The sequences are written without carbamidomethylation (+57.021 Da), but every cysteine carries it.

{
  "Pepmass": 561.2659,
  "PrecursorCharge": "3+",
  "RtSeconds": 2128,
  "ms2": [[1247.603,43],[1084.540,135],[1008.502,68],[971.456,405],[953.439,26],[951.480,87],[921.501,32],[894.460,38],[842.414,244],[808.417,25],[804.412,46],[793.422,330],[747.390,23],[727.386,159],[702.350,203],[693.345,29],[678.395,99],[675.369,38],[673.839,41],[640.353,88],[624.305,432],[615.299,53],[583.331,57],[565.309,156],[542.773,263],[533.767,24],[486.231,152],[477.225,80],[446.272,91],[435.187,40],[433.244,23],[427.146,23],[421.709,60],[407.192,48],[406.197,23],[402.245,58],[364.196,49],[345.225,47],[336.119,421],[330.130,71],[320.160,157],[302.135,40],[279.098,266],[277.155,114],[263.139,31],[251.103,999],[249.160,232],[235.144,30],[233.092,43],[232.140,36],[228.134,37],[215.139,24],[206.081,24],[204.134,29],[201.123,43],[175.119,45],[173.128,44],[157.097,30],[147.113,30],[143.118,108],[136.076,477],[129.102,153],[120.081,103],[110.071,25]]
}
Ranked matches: {"DYGVYLEDSGHTLRG": "99%"}
Modified residues: none
Chemical formula: C73H108N20O26
Monoisotopic mass: 1680.7744 Da
Mass error: +0.9 ppm
Intensity explained: 78%
Protein match: Peroxiredoxin-4 (PRDX4, Q13162)
Position in protein: 187-201
Species: Homo sapiens
Measured neutral mass: 1680.776 Da
Peak identities: 251.103: a(2), 136.076: imm(Y), 624.305: y(11)^2, 336.119: b(3), 971.456: y(9), 279.098: b(2), 542.773: y(10)^2, 842.414: y(8), 249.160: int. YL-28, 702.350: y(13)^2, 727.386: y(7), 320.160: int. YGV, 129.102: int. GV-28, 486.231: y(9)^2, 1084.540: y(10), 277.155: int. YL, 446.272: y(4), 640.353: y(6), 477.225: y(9)-18^2, 421.709: y(8)^2, 583.331: y(5), 615.299: y(11)-18^2, 364.196: y(7)^2, 407.192: a(4), 345.225: y(3), 1247.603: y(11), 673.839: y(12)^2, 435.187: b(4), 232.140: y(2), 263.139: int. VY, 235.144: int. VY-28, 157.097: int. GV, 693.345: y(13)-18^2, 953.439: y(9)-18, 110.071: imm(H), 533.767: y(10)-18^2, 215.139: int. TL, 406.197: int. YLE, 433.244: int. GVYL

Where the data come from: In terms of species, the sample is from Homo sapiens. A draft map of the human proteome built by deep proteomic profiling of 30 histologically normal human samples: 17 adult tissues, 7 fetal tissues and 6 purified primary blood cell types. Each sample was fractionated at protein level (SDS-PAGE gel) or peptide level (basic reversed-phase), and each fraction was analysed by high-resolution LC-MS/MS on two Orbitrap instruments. Sample conditions: clinical group: histologically normal; time: fetal; material: testis; extract: SDS-PAGE gel protein fractionation; method: gel fractionation, LTQ Orbitrap Velos; fraction: 18. Peptide fragmentation: HCD.